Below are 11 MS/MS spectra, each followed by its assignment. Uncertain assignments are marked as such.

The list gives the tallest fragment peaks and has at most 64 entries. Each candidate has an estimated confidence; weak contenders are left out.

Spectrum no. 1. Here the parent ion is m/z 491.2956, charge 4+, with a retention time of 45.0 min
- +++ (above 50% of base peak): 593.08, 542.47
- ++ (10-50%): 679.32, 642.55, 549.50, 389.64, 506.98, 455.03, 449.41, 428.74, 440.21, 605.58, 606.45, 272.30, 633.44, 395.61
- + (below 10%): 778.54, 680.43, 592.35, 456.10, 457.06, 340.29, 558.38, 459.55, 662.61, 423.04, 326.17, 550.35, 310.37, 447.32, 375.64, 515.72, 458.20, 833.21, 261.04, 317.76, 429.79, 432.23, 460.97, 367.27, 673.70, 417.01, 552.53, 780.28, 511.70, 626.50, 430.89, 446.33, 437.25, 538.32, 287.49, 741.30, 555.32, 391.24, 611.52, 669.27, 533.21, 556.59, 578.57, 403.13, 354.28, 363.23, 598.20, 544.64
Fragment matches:
y10^2+ 593.08
y9^2+ 542.47
b6 679.32
y11^2+ 642.55
b7^2+ or y10-18^3+ 389.64
y8^2+ 506.98
y7^2+ 449.41
y11^3+ 428.74
b8^2+ 440.21
y2 272.30
y11-18^2+ 633.44
y10^3+ 395.61
b7 778.54
b6 iso1 680.43
Peptide candidates:
* (+57.02)-LKLPAVVTADLRLNEPR, 75%

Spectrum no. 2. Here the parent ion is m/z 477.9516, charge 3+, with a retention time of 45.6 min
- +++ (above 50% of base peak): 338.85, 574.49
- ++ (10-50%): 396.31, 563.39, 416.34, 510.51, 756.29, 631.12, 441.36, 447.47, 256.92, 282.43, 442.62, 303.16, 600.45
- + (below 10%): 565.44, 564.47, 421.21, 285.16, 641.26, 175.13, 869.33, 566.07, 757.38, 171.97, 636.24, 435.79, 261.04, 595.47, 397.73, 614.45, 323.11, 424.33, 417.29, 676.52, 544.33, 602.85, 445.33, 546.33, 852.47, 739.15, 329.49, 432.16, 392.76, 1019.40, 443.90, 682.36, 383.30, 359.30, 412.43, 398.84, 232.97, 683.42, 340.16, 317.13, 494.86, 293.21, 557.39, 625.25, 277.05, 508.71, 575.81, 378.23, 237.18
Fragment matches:
y5^2+ 338.85
y9^2+ 574.49
y6^2+ 396.31
y4 563.39
y3 416.34
y8^2+ 510.51
b6 756.29
y10^2+ 631.12
a2 256.92
y4^2+ 282.43
y2 303.16
b9^2+ or y9-18^2+ 565.44
y4 iso1 564.47
y10^3+ 421.21
b2 or y2-18 285.16
b5 641.26
y1 175.13
b7 869.33
b6 iso1 757.38
b1 171.97
y3 iso1 417.29
y5 676.52
y4-17 546.33
y8 1019.40
b8^2+ 508.71
Peptide candidates:
* (+57.02)-NLKLDDLFLKR, 90%

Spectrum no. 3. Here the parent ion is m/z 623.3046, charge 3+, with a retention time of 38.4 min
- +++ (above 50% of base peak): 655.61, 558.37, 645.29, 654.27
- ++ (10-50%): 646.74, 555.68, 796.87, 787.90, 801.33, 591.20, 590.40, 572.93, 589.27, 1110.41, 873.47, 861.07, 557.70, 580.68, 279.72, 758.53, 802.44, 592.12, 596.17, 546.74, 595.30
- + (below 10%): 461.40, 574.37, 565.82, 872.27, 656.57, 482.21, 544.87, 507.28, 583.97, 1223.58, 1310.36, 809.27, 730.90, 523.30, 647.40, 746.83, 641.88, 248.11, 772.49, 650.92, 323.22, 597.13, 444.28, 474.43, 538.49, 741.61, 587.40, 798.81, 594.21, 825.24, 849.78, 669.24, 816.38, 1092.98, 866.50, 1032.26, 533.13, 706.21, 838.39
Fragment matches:
b11^2+ 655.61
y5 558.37
y6 645.29
b11-18^2+ 646.74
b9^2+ 555.68
y14^2+ 796.87
y14-18^2+ 787.90
b5 590.40
b9 1110.41
y15^3+ 580.68
y5^2+ 279.72
y7 758.53
b9-18^2+ 546.74
y4 461.40
b8-18^2+ 482.21
b10 1223.58
a2 248.11
y6^2+ 323.22
b7 866.50
Peptide candidates:
* (+57.02)-AFTGREFDELSPSAQR, 70%

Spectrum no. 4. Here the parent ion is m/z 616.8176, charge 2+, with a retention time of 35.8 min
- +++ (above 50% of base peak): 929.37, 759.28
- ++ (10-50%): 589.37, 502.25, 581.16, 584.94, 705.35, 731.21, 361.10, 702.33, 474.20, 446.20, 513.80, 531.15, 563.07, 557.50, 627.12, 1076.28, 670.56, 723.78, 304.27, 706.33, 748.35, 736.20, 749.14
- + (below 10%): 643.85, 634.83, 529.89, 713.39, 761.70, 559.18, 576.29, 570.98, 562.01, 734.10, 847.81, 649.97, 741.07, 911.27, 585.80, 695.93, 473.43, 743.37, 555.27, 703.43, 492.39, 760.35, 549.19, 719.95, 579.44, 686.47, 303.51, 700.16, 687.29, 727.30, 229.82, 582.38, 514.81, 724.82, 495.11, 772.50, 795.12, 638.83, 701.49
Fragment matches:
y9 929.37
y7 759.28
y5 589.37
y4 502.25
b7 731.21
b3 361.10
y6 702.33
b4 474.20
a4 446.20
b5 531.15
y10 1076.28
b2 304.27
y10-18^2+ 529.89
b7-18 713.39
y6 iso1 703.43
y7 iso1 760.35
Peptide candidates:
* (+57.02)-VM(+15.99)GLGLSPEEK, 90%

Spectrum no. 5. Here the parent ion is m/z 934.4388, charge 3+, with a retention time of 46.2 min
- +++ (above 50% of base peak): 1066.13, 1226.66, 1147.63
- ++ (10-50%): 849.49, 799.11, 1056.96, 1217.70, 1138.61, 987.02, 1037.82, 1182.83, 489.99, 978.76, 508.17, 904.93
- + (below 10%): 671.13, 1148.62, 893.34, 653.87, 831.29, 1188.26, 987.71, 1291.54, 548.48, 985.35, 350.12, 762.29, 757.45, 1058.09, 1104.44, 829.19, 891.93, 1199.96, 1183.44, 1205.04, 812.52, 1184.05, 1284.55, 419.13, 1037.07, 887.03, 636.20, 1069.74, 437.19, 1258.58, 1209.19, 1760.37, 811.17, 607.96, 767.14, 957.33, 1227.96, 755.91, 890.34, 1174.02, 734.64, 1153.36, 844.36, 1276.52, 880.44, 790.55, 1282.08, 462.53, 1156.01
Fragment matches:
y19^2+ 1066.13
y22^2+ 1226.66
y20^2+ 1147.63
y15^2+ 849.49
y14^2+ 799.11
y19-18^2+ 1056.96
y22-18^2+ 1217.70
y20-18^2+ 1138.61
y17^2+ 987.02
y18^2+ 1037.82
y21^2+ 1182.83
b4-18 489.99
y17-17^2+ 978.76
b4 508.17
b5 671.13
y9 985.35
b2 350.12
y7 757.45
b9 1104.44
b7 829.19
b3-18 419.13
b3 437.19
b7-18 811.17
b8 957.33
y21-18^2+ 1174.02
Peptide candidates:
* (+57.02)-YESAYGTQFTPC(+57.02)QLLLDHANNSSK, 85%

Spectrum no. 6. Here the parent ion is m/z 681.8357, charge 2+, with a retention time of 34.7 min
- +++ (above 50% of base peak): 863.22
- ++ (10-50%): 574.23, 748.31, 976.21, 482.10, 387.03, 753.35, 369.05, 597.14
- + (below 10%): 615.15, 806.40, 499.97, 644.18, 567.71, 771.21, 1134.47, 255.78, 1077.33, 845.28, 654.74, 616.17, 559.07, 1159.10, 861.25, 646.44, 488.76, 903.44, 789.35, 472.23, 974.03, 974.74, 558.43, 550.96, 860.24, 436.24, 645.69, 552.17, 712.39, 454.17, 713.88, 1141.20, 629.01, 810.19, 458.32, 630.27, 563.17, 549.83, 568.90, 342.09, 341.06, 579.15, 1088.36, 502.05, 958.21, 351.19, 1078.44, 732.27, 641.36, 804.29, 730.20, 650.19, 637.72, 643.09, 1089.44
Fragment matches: nothing assigned
Peptide candidates: no peptide assigned

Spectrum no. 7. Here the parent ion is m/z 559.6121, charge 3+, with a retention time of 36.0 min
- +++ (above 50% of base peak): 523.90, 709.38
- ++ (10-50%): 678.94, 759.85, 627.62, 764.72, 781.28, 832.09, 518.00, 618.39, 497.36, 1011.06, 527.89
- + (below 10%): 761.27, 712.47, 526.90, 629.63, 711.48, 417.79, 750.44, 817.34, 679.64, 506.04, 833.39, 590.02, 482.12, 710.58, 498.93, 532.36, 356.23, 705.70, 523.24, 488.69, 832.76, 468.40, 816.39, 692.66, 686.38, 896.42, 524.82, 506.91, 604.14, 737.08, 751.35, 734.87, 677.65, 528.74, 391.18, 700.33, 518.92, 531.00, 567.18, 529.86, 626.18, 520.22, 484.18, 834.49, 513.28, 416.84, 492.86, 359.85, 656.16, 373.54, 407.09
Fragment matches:
y12^2+ or b12^2+ 709.38
y13^2+ 759.85
y6 781.28
y5 618.39
y8-18^2+ 497.36
b8 896.42
b5 567.18
Peptide candidates:
* (+57.02)-TTGLHVTEYEDNLK, 40%

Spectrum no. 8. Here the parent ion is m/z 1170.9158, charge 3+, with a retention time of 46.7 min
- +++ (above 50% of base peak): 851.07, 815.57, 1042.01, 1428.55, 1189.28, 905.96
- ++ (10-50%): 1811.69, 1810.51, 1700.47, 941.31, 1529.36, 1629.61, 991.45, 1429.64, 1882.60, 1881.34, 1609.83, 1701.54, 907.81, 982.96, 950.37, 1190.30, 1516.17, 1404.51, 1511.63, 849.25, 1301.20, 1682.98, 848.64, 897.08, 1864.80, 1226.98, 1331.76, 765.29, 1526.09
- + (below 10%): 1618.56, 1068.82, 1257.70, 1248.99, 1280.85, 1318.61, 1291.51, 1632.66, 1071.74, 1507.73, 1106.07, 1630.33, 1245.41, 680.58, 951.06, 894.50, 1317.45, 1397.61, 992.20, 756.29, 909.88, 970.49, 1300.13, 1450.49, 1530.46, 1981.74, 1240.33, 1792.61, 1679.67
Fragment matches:
y17^2+ 851.07
y16^2+ 815.57
y21^2+ 1042.01
b11 1428.55
y12 1189.28
b15^2+ 905.96
b15 iso1 1811.69
b15 1810.51
y17 1700.47
b16^2+ 941.31
b12 1529.36
y16 1629.61
y20^2+ 991.45
b11 iso1 1429.64
b30-18^2+ 1609.83
y17 iso1 1701.54
y18^2+ 907.81
y20-17^2+ or y20-18^2+ 982.96
y9 950.37
y12 iso1 1190.30
y14 1404.51
y8 849.25
b31^2+ 1682.98
b24^2+ 1331.76
b12^2+ 765.29
b28^2+ 1526.09
b30^2+ 1618.56
y25^2+ 1257.70
y25-17^2+ or y25-18^2+ 1248.99
b23^2+ 1280.85
y22^2+ 1106.07
b22^2+ 1245.41
y13 1317.45
b12 iso1 1530.46
y20 1981.74
b15-18 1792.61
b14-18 1679.67
Peptide candidates:
* (+57.02)-FFNEVFRDSTQTPAIAPQSQPAATDSSVSVQK, 30%
* FFNE(+57.02)VFRDSTQTPAIAPQSQPAATDSSVSVQK, 10%
* FFNEVFRD(+57.02)STQTPAIAPQSQPAATDSSVSVQK, 5%

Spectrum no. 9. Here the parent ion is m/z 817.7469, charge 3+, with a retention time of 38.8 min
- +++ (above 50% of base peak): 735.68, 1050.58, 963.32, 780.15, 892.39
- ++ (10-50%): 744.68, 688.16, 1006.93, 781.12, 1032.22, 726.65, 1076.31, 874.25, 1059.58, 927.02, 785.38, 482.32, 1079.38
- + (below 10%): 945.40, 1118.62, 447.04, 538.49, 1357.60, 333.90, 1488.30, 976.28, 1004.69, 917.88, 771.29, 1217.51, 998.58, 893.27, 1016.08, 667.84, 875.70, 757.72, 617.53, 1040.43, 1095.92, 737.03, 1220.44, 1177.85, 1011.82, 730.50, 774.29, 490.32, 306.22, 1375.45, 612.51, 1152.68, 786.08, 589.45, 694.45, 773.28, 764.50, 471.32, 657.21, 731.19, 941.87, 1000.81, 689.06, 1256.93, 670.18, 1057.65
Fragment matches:
b15-18^2+ 735.68
y22-18^2+ 1050.58
y9 963.32
b16^2+ 780.15
y8 892.39
b15^2+ 744.68
b14^2+ 688.16
y21-18^2+ 1006.93
b10 1032.22
y10 1076.31
y18^2+ or y8-18 874.25
y22^2+ 1059.58
y9^2+ 482.32
b22-18^2+ 1079.38
y8^2+ 447.04
y10^2+ 538.49
b2 333.90
b15 1488.30
y19^2+ 917.88
b16-18^2+ 771.29
y21^2+ 1016.08
y12^2+ 617.53
y16^2+ 774.29
b14 1375.45
Peptide candidates:
* (+57.02)-YLSPVSAEGAQGGTIAPM(+15.99)TGTIEK, 60%

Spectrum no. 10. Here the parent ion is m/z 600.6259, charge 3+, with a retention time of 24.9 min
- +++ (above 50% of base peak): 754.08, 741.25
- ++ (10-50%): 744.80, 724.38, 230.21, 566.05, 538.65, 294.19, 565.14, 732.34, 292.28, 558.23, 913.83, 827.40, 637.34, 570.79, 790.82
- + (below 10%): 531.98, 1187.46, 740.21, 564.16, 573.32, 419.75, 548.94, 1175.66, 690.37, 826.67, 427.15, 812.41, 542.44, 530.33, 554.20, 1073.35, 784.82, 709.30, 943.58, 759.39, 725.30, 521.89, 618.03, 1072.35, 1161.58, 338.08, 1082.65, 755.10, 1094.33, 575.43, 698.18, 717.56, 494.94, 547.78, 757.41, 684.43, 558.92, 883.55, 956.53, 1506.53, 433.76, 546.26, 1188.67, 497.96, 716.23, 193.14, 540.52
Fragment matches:
b12^2+ 754.08
y12^2+ 741.25
b12-18^2+ 744.80
y6 724.38
b8^2+ 538.65
y2 294.19
y12-17^2+ or y12-18^2+ 732.34
a2 292.28
b13^2+ 827.40
y5 637.34
y13^2+ 790.82
b5 690.37
y7^2+ 427.15
y6 iso1 725.30
a1 193.14
Peptide candidates:
* (+57.02)-YVNKKEQESEVDM(+15.99)K, 90%

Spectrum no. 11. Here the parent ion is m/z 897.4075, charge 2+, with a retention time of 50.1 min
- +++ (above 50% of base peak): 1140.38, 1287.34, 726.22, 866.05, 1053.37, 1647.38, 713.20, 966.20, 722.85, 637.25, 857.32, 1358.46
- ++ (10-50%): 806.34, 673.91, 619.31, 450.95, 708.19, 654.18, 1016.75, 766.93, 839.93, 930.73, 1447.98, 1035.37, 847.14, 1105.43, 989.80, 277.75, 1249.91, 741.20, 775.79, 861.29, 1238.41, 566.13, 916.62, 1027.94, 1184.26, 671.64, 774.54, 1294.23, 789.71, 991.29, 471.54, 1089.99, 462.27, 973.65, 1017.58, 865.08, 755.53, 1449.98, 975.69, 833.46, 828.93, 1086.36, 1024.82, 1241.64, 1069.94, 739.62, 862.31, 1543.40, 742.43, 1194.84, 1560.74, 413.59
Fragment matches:
y9 1140.38
y10 1287.34
y8 1053.37
y7 966.20
y11 1358.46
b6 654.18
b7 741.20
y6-18 861.29
y13^2+ 789.71
y14^2+ 833.46
y6-18 iso1 862.31
Peptide candidates:
* (+57.02)-ASGYAFSSSWM(+15.99)NWVK, 75%

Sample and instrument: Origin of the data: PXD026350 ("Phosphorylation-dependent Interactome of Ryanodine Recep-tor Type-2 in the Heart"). The sample comes from Mus musculus. The study maps proteins that bind the cardiac ryanodine receptor RyR2 in mouse ventricles and asks how phosphorylation at serine 2814 changes these interactions. Wild-type ventricular lysates were pulled down with anti-RyR2 antibody, IgG isotype control or beads only. Parallel anti-RyR2 pull-downs were done from wild-type, S2814A (non-phosphorylatable) and S2814D (phosphomimetic) knock-in mice. Conditions of this sample: material: heart ventricle lysate. The digestion used trypsin. The instrument in this experiment was LTQ Orbitrap Discovery; ions were fragmented by CID. Low-resolution MS/MS; allow 0.5 m/z on fragment masses.